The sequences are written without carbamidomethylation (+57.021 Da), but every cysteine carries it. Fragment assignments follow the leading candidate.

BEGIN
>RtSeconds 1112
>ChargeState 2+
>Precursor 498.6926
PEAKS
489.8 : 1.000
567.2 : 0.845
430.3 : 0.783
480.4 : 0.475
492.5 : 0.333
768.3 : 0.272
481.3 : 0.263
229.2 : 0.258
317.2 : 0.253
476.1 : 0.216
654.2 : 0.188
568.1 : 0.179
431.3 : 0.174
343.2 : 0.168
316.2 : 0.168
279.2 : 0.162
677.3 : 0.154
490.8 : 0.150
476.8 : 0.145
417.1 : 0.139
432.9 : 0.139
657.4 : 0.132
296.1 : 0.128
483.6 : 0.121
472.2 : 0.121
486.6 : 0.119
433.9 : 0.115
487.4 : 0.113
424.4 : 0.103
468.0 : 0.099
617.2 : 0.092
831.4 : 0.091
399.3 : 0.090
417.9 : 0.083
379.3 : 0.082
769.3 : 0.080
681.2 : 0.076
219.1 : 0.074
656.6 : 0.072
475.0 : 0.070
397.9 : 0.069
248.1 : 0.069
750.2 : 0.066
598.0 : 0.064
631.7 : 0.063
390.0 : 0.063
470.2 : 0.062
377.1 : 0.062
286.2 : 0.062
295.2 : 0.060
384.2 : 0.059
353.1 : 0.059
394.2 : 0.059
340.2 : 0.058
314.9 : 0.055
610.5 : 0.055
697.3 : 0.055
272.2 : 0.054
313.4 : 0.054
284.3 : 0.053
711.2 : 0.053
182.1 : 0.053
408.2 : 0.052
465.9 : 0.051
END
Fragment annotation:
| m/z | ion |
|---|---|
| 229.2 | y2 +PL |
| 286.2 | y3 +G |
| 343.2 | y4 +G |
| 430.3 | y5 +S |
| 248.1 | b2 +SC |
| 567.2 | b5 +M[Oxidation]GD |
| 654.2 | b6 +S |
| 711.2 | b7 +G |
| 768.3 | b8 +G |
| 377.1 | b3-18 |
| 750.2 | b8-18 |
| 489.8 | precursor-18^2 |
| 431.3 | y5+i |
| 568.1 | b5+i |
| 769.3 | b8+i |
Assignment: SCM[Oxidation]GDSGGPL
Estimated probability: 0.99
Chemical formula: C37H61N11O17S2
Calculated mass: 995.3688 Da
Precursor mass error: +1.8 ppm
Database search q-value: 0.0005
Precursor neutral mass: 995.371 Da
Termini: one end was not made by the enzyme
Order not fixed by the main ion series: S1-C2, M3-D5, P9-L10

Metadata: The sample was obtained from Homo sapiens. Digestion of the proteins employed chymotrypsin. Fragmentation mode: CID. Fragment tolerance: 0.5 m/z.